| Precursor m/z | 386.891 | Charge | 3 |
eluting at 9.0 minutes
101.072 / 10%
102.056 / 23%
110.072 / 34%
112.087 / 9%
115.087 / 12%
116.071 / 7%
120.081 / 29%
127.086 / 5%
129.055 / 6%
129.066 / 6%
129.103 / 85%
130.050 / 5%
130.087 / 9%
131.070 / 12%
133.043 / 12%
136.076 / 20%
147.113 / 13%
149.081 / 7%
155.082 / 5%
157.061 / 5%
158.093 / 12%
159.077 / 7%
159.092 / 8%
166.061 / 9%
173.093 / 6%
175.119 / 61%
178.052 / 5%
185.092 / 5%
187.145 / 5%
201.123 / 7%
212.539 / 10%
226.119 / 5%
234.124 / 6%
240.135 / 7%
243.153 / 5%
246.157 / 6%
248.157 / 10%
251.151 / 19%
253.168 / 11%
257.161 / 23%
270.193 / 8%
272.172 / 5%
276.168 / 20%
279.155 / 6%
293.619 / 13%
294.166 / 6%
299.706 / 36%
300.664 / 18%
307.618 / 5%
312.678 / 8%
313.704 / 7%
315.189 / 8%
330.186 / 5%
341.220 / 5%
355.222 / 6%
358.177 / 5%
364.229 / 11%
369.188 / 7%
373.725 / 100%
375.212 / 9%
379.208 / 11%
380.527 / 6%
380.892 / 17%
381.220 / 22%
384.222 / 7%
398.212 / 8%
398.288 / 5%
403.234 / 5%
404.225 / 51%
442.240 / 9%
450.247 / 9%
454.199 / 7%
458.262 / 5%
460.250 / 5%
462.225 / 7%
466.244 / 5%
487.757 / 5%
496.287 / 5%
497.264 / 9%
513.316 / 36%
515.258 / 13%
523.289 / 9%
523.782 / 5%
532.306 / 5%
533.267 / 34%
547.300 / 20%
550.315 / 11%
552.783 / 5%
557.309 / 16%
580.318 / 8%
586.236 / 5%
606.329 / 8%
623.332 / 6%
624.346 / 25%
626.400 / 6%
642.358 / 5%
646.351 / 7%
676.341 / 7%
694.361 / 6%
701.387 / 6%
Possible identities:
1. LRKDLEQTR	firm
Matched intensity: 32% | Backbone bonds with an ion: 8 of 8 | Protein's organism: Homo sapiens | Observed mass: 1157.651 Da | Residues the ladder does not order: none
Ion assignments:
* 101.072 = imm Q
* 102.056 = imm E
* 112.087 = imm R-NH3
* 127.086 = b2-NH3++
* 158.093 = y1-NH3
* 175.119 = y1
* 248.157 = b4-H2O++
* 253.168 = b2-NH3
* 257.161 = b4++
* 270.193 = b2
* 276.168 = y2
* 313.704 = b5++
* 380.892 = parent-H2O+++
* 381.220 = parent-NH3+++
* 398.288 = b3
* 404.225 = y3
* 496.287 = b4-NH3
* 513.316 = b4
* 515.258 = y4-H2O
* 523.289 = y8++
* 533.267 = y4
* 626.400 = b5
* 646.351 = y5

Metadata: Species sampled: Homo sapiens. The study examines the germline-specific RNA helicase DDX4, which forms cytoplasmic ribonucleoprotein granules in tumors, and identifies its interacting proteins. DDX4 was immunoprecipitated in duplicate and compared with a control IgG immunoprecipitation, followed by LC-MS/MS. Sample conditions: treatment: anti-DDX4 immunoprecipitation; extract: immunoprecipitate. Proteins were digested with trypsin. Note that the data were acquired on LTQ Orbitrap Elite with HCD fragmentation.